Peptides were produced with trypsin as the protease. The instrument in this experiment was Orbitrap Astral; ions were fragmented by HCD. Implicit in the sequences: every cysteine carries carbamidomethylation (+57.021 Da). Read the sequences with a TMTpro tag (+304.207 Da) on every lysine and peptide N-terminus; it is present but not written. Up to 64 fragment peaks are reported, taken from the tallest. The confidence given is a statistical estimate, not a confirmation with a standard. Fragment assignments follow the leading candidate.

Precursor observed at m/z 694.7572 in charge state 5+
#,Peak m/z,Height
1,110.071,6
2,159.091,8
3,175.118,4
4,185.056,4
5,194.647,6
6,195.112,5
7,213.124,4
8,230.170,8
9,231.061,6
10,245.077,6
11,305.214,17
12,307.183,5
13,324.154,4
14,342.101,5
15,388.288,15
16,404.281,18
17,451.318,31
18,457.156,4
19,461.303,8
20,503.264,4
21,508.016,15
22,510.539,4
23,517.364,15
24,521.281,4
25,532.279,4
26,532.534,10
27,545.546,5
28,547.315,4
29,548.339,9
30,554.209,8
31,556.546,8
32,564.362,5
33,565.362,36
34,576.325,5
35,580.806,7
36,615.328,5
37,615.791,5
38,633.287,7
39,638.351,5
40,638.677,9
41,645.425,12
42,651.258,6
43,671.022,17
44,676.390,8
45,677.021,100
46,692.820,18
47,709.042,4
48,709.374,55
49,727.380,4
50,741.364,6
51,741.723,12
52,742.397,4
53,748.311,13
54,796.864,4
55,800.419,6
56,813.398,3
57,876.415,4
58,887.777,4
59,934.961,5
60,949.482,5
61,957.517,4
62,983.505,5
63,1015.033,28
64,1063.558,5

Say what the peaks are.
imm H 110.071
imm W 159.091
internal-PP 195.112
internal-DD 231.061
internal-ED 245.077
whole tag 305.214
internal-PPE 324.154
b1 404.281
y1 451.318
internal-PEDD 457.156
b2 517.364
y2-NH3 548.339
internal-PPEDD 554.209
y2 565.362
b7^2+ 615.328
y8-NH3^2+ 615.791
internal-PPPPED 633.287
b10^3+ 638.677
b3 645.425
internal-PPPEDD 651.258
y3-H2O 676.390
b11^3+ 677.021
b12^3+ 709.374
b13^3+ 741.723
internal-HKDD 800.419
b17^3+ 887.777
b10^2+ 957.517
b11^2+ 1015.033
b12^2+ 1063.558

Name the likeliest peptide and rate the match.
VIQWCTHHKDDPPPPEDDENK (prob. 99%)

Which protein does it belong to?
S-phase kinase-associated protein 1 (SKP1, P63208), residues 58 to 78.

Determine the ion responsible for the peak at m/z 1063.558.
m/z 1063.558 is labelled b12^2+, which refers to the first 12 residues (VIQWCTHHKDDP), charge 2+.

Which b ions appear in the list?
b1, b2, b3, b7, b10, b11, b12, b13 and b17.